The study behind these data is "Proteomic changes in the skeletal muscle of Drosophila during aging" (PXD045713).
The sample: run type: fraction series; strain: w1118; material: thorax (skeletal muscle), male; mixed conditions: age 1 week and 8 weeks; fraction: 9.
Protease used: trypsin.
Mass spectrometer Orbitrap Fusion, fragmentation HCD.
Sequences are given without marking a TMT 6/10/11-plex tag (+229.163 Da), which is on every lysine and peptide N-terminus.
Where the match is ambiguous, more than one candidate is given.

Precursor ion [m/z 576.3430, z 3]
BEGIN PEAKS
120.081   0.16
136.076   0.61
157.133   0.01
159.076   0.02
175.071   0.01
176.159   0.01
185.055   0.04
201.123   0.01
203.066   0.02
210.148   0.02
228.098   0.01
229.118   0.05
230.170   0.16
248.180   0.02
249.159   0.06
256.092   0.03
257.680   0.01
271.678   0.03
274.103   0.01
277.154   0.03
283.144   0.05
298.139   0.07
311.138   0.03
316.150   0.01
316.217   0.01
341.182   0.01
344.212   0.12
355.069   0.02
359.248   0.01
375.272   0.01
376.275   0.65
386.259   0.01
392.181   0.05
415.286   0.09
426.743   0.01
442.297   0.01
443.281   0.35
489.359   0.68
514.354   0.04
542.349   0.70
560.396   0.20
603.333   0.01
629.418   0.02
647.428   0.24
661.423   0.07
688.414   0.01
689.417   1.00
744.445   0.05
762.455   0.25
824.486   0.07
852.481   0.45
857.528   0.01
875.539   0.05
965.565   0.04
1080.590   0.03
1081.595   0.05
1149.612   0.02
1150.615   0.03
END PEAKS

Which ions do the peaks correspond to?
* 376.275 = y1 +K
* 489.359 = y2 +L
* 560.396 = y3 +A
* 647.428 = y4 +S
* 762.455 = y5 +D
* 875.539 = y6 +L
* 344.212 = b1 +N
* 443.281 = b2 +V
* 542.349 = b3 +V
* 689.417 = b4 +F
* 852.481 = b5 +Y
* 965.565 = b6 +L
* 1080.590 = b7 +D
* 359.248 = y1-NH3
* 629.418 = y4-H2O
* 744.445 = y5-H2O
* 857.528 = y6-H2O
* 1149.612 = b8-H2O
* 316.217 = a1
* 415.286 = a2
* 514.354 = a3
* 661.423 = a4
* 824.486 = a5
* 159.076 = int(SA)
* 175.071 = int(DS-CO)
* 185.055 = int(DS-H2O)
* 201.123 = int(LD-CO)
* 203.066 = int(DS)
* 229.118 = int(LD)
* 249.159 = int(YL-CO)
* 256.092 = int(DSA-H2O)
* 274.103 = int(DSA)
* 277.154 = int(YL)
* 283.144 = int(FY-CO)
* 298.139 = int(LDS-H2O)
* 311.138 = int(FY)
* 316.150 = int(LDS)
* 392.181 = int(YLD)
* 120.081 = immonium F
* 136.076 = immonium Y
* 230.170 = whole tag

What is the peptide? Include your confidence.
{"NVVFYLDSALK": "99%"}

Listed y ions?
y1, y2, y3, y4, y5 and y6.

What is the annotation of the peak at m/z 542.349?
The peak at m/z 542.349 is b3: the first 3 residues (NVV), charge 1+.